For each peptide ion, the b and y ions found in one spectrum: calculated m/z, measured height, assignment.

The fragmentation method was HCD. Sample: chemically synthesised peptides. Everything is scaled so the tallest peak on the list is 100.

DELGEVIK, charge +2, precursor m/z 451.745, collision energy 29
147.113 14 y1
245.077 81 b2
260.197 15 y2
329.710 5 y6^2
358.161 4 b3
359.265 8 y3
488.308 4 y4
544.225 2 b5
545.329 84 y5
643.293 1 b6
658.413 100 y6
787.456 1 y7

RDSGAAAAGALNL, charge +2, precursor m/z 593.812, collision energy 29
132.102 3 y1
246.145 42 y2
315.154 6 b7^2
350.672 20 b8^2
359.229 9 y3
379.183 64 b9^2
414.702 44 b10^2
471.244 8 b11^2
487.226 5 b5
487.287 1 y5
528.265 2 b12^2
558.263 10 b6
629.300 28 b7
700.337 28 b8
757.359 41 b9
828.396 100 b10
941.480 62 b11
1055.523 8 b12

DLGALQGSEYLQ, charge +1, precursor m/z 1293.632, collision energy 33
147.076 16 y1
229.118 11 b2
260.160 24 y2
286.140 54 b3
357.177 100 b4
470.261 43 b5
598.320 17 b6
655.341 14 b7
696.320 3 y6
742.373 7 b8
824.378 4 y7
871.416 9 b9
937.463 2 y8
1034.479 5 b10
1147.563 1 b11

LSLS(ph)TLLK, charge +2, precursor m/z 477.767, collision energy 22
147.113 19 y1
201.123 60 b2
260.197 10 y2
377.709 13 y6^2
421.225 9 y7^2
474.329 5 y4
641.327 25 y5
695.338 2 b6
754.411 55 y6
841.443 100 y7

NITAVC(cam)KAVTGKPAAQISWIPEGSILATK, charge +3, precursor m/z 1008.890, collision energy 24
228.134 17 b2
400.219 17 b4
499.287 8 b5
862.480 17 b17^2
891.493 8 y17^2
915.515 100 y9
957.519 17 b9
1028.599 25 y10
1055.578 17 b20^2
1058.566 17 b10
1214.678 8 y11
1301.710 25 y12